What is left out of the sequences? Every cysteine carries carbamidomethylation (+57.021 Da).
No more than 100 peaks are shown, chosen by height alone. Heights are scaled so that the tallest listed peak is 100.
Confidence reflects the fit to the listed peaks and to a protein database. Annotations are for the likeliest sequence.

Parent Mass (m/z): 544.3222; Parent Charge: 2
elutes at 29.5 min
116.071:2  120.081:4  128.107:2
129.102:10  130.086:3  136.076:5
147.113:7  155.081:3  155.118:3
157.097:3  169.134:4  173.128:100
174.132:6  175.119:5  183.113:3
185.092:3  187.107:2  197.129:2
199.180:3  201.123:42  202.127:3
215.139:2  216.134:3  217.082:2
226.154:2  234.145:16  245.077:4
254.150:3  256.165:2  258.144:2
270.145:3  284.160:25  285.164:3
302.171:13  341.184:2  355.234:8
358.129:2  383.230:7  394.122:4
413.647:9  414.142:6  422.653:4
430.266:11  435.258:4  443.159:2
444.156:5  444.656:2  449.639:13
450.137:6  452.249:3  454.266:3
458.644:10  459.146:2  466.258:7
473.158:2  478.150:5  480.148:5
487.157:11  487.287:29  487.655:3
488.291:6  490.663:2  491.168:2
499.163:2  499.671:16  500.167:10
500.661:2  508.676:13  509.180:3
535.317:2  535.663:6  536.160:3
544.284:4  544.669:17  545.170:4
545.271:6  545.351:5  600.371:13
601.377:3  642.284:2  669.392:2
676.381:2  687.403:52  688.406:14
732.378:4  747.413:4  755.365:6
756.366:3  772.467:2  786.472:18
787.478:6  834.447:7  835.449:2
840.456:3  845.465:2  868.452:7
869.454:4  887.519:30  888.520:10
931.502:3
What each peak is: 147.113: y1+, 234.145: y2+, 430.266: y4+, 487.287: y5+, 600.371: y6+, 687.403: y7+, 786.472: y8+, 887.519: y9+, 201.123: b2+, 302.171: b3+, 129.102: y1-H2O+, 130.086: y1-NH3+, 216.134: y2-H2O+, 669.392: y7-H2O+, 435.258: y9-H2O++, 183.113: b2-H2O+, 284.160: b3-H2O+, 383.230: b4-H2O+, 173.128: a2+, 535.317: p-H2O++, 155.081: internal GP, 169.134: internal PV-CO, 187.107: internal VS, 197.129: internal PV, 215.139: internal LT, 254.150: internal GPV, 258.144: internal SLG, 341.184: internal GPVS, 174.132: a2+ M+1, 202.127: b2+ M+1, 285.164: b3-H2O+ M+1, 488.291: y5+ M+1, 601.377: y6+ M+1, 688.406: y7+ M+1, 787.478: y8+ M+1, 888.520: y9+ M+1
Best match: SLTVSLGPVSK (prob. 99%)
Elemental formula: C48H86N12O16; Calculated monoisotopic mass: 1086.6285 Da; Source protein: Protein HEG homolog 1 (HEG1, Q9ULI3); Residues: 345-355; Protein's organism: Homo sapiens; Residues whose order the peaks leave open: S1-L2, P8-V9

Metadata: This sample is of Homo sapiens origin. Frag. method: HCD.